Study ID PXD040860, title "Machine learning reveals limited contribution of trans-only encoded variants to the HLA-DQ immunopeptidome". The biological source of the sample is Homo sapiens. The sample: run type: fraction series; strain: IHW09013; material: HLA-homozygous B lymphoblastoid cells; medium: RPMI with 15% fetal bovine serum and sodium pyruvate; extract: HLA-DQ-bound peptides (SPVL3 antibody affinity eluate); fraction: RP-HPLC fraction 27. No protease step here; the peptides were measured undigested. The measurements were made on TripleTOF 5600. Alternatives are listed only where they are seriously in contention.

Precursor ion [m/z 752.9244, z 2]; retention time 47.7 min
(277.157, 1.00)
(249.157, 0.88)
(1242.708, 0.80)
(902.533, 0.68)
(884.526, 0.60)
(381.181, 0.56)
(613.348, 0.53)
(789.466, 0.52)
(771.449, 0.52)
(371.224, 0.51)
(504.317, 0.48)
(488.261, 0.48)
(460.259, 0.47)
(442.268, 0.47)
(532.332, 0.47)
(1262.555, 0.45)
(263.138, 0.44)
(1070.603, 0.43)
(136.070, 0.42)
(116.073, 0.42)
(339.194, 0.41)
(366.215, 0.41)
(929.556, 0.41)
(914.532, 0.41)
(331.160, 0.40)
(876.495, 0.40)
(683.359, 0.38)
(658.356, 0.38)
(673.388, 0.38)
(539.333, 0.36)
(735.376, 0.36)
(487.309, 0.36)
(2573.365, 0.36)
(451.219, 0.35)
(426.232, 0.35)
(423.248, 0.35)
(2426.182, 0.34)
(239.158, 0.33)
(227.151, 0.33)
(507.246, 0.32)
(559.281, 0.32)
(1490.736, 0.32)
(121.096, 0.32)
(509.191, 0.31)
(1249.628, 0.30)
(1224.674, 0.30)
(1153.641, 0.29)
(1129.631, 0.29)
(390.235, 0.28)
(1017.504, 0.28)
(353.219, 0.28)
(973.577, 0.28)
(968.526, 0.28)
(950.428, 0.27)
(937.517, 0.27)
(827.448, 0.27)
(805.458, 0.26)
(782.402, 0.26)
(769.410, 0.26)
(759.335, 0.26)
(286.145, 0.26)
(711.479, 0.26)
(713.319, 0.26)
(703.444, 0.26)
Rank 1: LYLAASGLLPATAFP
Conf.: almost certain
Modifications: none
Formula: C73H113N15O19
Monoisotopic mass: 1503.8337 Da
Error: +0.4 ppm
Intensity explained: 38%
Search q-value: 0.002
Source protein: Solute carrier family 15 member 3 (SLC15A3, Q8IY34)
Position in protein: 110-124
Taxon: Homo sapiens
Neutral mass: 1503.834 Da
Fragment ions: y1 +P = 116.073, y2 +F = 263.138, b2 +LY = 277.157, b3 +L = 390.235, b5 +AA = 532.332, b8 +SGL = 789.466, b9 +L = 902.533, b11 +PA = 1070.603, b13 +TA = 1242.708, y5-H2O = 488.261, b7-H2O = 658.356, b8-H2O = 771.449, b9-H2O = 884.526, b12-H2O = 1153.641, b13-H2O = 1224.674, a2 = 249.157, a5 = 504.317, int(SGLL) = 371.224